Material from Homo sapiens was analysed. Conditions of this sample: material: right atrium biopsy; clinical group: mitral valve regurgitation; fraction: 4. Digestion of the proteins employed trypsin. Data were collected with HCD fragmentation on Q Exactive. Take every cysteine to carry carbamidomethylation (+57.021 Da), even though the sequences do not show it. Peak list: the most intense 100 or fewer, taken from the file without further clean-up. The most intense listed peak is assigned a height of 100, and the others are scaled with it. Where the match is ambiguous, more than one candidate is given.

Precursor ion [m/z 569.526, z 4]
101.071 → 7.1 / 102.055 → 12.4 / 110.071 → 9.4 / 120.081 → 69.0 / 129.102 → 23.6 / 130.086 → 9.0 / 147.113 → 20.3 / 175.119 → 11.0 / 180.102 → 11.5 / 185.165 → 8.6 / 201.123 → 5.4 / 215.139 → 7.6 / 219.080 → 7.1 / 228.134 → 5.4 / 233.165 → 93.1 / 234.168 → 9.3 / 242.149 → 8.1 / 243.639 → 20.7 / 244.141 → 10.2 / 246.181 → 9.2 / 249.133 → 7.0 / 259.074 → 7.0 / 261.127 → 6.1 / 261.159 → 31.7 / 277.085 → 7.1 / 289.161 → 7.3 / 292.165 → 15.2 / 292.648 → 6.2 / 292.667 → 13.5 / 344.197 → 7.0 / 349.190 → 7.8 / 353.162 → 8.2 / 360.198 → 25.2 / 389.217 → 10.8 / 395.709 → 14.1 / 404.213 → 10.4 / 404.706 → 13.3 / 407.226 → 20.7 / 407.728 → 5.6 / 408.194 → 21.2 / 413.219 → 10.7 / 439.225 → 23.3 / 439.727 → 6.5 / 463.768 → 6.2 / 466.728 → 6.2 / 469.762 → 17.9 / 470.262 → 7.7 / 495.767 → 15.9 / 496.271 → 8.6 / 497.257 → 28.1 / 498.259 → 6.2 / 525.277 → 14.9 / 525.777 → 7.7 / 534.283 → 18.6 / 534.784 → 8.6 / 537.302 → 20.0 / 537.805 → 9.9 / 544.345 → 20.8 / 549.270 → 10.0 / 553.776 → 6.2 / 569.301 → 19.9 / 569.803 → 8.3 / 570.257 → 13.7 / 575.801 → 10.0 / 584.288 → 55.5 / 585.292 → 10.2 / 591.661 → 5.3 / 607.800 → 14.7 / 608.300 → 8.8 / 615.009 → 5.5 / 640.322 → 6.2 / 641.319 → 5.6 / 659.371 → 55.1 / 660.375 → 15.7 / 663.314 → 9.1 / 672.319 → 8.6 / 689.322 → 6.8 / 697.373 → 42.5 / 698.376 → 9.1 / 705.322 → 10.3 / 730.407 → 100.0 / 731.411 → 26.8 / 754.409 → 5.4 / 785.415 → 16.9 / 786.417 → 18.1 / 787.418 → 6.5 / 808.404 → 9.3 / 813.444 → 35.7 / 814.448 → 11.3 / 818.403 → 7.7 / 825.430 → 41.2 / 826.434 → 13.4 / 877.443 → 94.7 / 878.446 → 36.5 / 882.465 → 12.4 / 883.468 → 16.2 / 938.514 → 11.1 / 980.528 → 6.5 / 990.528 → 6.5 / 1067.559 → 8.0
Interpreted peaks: 175.119 (y1); 289.161 (y2); 360.198 (y3); 497.257 (y4); 249.133 (y4++); 584.288 (y5); 292.648 (y5++); 697.373 (y6); 349.190 (y6++); 825.430 (y7); 413.219 (y7++); 938.514 (y8); 469.762 (y8++); 1067.559 (y9); 534.283 (y9++); 607.800 (y10++); 672.319 (y11++); 129.102 (b2++); 705.322 (b6); 353.162 (b6++); 818.403 (b7); 466.728 (b8++); 808.404 (y7-NH3); 404.213 (y7-H2O++); 404.706 (y7-NH3++); 525.277 (y9-H2O++); 575.801 (y10-CH4SO++); 640.322 (y11-CH4SO++); 663.314 (y11-H2O++); 754.409 (b7-CH4SO); 101.071 (immonium Q); 102.055 (immonium E); 110.071 (immonium H); 470.262 (y8++ M+1); 498.259 (y4 M+1); 525.777 (y9-H2O++ M+1); 534.784 (y9++ M+1); 585.292 (y5 M+1); 608.300 (y10++ M+1); 698.376 (y6 M+1); 826.434 (y7 M+1)
Candidate: KKM(+15.99)EGDLNEM(+15.99)EIQLSHANR - confident
Modifications: oxidation on M3 and oxidation on M10 | Formula: C92H155N29O34S2 | Calculated mass: 2274.0733 Da | Bond coverage: 14 of 18 | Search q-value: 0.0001 | Neutral mass: 2274.075 Da | Residues the ladder does not order: M3-D6